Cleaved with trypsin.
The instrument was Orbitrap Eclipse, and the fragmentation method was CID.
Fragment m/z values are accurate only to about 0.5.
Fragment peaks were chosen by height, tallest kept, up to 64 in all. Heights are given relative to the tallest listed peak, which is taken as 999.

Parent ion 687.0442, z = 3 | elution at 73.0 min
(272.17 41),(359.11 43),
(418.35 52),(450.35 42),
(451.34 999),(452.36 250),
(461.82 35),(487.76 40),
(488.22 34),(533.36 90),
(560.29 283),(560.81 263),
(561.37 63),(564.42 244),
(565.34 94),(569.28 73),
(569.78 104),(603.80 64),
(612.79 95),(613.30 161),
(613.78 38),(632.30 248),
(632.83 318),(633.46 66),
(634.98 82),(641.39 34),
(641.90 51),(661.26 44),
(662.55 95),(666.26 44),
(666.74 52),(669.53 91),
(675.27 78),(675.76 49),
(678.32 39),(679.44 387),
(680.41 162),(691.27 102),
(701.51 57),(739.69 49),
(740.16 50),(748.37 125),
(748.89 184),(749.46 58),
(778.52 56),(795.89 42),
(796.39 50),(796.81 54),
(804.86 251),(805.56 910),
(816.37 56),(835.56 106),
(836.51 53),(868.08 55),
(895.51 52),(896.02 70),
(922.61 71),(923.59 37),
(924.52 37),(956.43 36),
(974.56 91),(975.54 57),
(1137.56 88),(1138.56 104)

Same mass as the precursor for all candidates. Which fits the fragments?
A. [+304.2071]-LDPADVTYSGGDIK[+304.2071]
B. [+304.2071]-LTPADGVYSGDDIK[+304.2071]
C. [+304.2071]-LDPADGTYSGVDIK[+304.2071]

The answer is [+304.2071]-LDPADGTYSGVDIK[+304.2071], option C. b and y ions that find a matching peak: 7 for A, 4 for B and 13 for C.

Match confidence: 99%
Peak labels: y1 at 451.34; y2 at 564.42; y3 at 679.44; y4 at 778.52; y5 at 835.56; y6 at 922.61; y6^2+ at 461.82; b1 at 418.35; b2 at 533.36; b4 at 701.51; b5 at 816.37; b7 at 974.56; b7^2+ at 487.76; b8 at 1137.56; b8^2+ at 569.78; b9^2+ at 612.79; b10^2+ at 641.39; b11^2+ at 691.27; b12^2+ at 748.37; b13^2+ at 804.86; b8-H2O^2+ at 560.29; b9-H2O^2+ at 603.80; b10-H2O^2+ at 632.30; b13-H2O^2+ at 795.89; y1 13C at 452.36; y2 13C at 565.34; y3 13C at 680.41; y5 13C at 836.51; y6 13C at 923.59; b7 13C at 975.54